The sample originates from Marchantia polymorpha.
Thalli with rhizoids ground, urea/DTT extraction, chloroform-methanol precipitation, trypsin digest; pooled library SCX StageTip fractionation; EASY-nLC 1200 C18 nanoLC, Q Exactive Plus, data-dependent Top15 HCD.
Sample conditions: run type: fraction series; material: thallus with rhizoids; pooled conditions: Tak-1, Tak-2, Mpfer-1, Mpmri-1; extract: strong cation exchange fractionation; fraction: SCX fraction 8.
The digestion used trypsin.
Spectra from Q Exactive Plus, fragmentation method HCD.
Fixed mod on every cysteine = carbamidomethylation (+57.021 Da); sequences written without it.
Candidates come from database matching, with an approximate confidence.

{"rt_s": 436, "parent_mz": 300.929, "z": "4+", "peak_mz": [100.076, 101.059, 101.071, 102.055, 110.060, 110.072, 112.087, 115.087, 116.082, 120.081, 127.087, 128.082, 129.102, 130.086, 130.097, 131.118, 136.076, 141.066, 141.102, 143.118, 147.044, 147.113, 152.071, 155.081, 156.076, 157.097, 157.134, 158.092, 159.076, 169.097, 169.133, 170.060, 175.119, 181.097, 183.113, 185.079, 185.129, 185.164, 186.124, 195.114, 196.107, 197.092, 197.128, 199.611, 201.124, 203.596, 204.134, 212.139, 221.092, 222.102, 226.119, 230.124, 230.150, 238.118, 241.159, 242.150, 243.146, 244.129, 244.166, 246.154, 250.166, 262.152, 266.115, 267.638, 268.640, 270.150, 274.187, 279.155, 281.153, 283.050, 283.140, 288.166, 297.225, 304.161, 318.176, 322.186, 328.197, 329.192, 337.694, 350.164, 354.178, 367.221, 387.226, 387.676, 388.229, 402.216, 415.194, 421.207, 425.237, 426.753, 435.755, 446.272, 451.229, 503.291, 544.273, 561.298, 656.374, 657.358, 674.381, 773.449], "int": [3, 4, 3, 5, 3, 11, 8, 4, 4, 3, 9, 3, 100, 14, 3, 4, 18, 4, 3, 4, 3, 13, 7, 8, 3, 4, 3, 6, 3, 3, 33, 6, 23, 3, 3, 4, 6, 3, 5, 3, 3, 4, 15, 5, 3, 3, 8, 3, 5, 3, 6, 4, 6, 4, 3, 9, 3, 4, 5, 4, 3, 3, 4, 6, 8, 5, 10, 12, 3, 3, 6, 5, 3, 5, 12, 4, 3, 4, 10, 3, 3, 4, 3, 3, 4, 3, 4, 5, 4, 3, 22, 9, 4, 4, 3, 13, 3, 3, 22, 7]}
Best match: TTKPVLDKNGK 99%
Modifications: none | Molecular formula: C52H93N15O17 | Theoretical neutral mass: 1199.6874 Da | Share of listed intensity explained: 39% | Backbone bonds with an ion: 9 of 10
Marked peaks: 129.102 y1-H2O+ | 130.086 y1-NH3+ | 147.113 y1+ | 157.097 b3-H2O++ | 186.124 y2-H2O+ | 204.134 y2+ | 281.153 y5++ | 318.176 y3+ | 337.694 y6++ | 367.221 y10+++ | 387.226 y7++ | 415.194 internal DKNG | 425.237 internal PVLD | 426.753 y8-H2O++ | 435.755 y8++ | 446.272 y4+ | 544.273 y5-NH3+ | 561.298 y5+ | 656.374 y6-H2O+ | 657.358 y6-NH3+ | 674.381 y6+ | 773.449 y7+